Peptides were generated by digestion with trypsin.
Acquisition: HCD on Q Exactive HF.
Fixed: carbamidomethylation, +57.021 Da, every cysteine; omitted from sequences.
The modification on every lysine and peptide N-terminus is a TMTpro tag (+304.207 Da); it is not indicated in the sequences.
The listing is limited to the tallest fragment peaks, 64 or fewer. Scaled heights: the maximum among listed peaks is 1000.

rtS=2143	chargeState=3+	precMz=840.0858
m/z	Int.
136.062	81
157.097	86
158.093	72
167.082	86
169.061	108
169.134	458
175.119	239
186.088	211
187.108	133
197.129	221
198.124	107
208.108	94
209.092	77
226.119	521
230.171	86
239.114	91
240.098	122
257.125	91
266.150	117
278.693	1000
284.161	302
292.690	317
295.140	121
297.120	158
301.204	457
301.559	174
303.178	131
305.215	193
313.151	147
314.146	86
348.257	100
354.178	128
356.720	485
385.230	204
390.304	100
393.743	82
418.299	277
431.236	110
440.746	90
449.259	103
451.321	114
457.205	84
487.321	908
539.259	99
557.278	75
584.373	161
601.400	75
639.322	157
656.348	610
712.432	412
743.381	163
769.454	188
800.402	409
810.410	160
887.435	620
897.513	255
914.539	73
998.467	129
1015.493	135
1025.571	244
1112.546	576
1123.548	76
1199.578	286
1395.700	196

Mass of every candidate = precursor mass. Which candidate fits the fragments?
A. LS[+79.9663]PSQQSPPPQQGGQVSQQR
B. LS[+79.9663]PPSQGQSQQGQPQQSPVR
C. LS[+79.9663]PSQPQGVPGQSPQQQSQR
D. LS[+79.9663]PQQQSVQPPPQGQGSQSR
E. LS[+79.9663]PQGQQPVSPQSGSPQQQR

It is E, LS[+79.9663]PQGQQPVSPQSGSPQQQR. b and y ions matched: 5 for A, 2 for B, 3 for C, 3 for D and 14 for E.

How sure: 99%
Marked peaks: y1-NH3 = 158.093; PV-CO internal = 169.134; y1 = 175.119; QG internal = 186.088; VS internal = 187.108; PV internal = 197.129; PQ-CO internal = 198.124; PQ internal = 226.119; QQ internal = 257.125; PVS-H2O internal = 266.150; PVS internal = 284.161; SPQ-H2O internal = 295.140; y2 = 303.178; tag ion = 305.215; SPQ internal = 313.151; QGQ internal = 314.146; QQP internal = 354.178; a1 = 390.304; b1 = 418.299; y3 = 431.236; PQSGS internal = 457.205; b2-H3PO4 = 487.321; PQGQQ internal = 539.259; b3-H3PO4 = 584.373; y5-NH3 = 639.322; y5 = 656.348; b4-H3PO4 = 712.432; y6 = 743.381; b5-H3PO4 = 769.454; y7 = 800.402; b4 = 810.410; y8 = 887.435; b6-H3PO4 = 897.513; y9-NH3 = 998.467; y9 = 1015.493; b7-H3PO4 = 1025.571; y10 = 1112.546; b7 = 1123.548; y11 = 1199.578; y13 = 1395.700